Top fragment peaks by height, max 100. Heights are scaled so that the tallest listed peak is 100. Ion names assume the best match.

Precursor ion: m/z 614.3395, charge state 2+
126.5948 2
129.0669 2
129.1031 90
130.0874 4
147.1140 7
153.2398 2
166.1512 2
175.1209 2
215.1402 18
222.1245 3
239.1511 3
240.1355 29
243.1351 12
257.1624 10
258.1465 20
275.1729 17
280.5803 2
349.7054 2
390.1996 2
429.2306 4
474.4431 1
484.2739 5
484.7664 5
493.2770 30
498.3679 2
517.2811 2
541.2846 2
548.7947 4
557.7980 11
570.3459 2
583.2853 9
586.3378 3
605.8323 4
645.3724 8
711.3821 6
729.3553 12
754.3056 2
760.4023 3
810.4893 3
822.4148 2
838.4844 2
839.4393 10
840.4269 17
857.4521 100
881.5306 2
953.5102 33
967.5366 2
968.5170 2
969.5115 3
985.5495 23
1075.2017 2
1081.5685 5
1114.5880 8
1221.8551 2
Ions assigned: 129.10 [y1-H2O] | 130.09 [y1-NH3] | 147.11 [y1] | 215.14 [a2] | 243.14 [b2] | 257.16 [y2-H2O] | 258.15 [y2-NH3] | 275.17 [y2] | 390.20 [y3] | 429.23 [y7++] | 484.27 [y8-H2O++] | 484.77 [y8-NH3++] | 493.28 [y8++] | 541.28 [b9++] | 548.79 [y9-H2O++] | 557.80 [y9++] | 583.29 [internal-PDRVD] | 605.83 [p-NH3++] | 645.37 [y5] | 760.40 [y6] | 810.49 [a7] | 838.48 [b7] | 839.44 [y7-H2O] | 840.43 [y7-NH3] | 857.45 [y7] | 953.51 [b8] | 967.54 [y8-H2O] | 968.52 [y8-NH3] | 985.55 [y8] | 1081.57 [b9] | 1114.59 [y9]
Candidate peptides: {"IEKPDRVDQK": 0.99}
PTMs: none
Calculated mass: 1226.6619 Da
Precursor mass error: +2.1 ppm
Matched intensity: 84%
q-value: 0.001
Protein: Uncharacterized protein LOC113496134 (LOC113496134, A0A7E5VRY9)
Location: 936-945
Order not fixed by the main ion series: R6-V7

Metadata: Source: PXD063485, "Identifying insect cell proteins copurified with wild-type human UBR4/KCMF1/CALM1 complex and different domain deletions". Taxon: Trichoplusia ni. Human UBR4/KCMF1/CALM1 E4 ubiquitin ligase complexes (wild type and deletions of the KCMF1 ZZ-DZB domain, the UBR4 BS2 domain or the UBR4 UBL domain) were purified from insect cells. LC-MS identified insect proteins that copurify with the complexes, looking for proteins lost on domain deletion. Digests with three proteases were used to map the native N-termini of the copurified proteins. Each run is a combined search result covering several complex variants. Sample details: strain: High Five cells; material: purified recombinant human UBR4/KCMF1/CALM1 complex with copurified insect proteins; extract: HisTrap affinity and size-exclusion purification. Protein digestion was performed with trypsin. How were the spectra acquired? On Orbitrap Exploris 480, using HCD.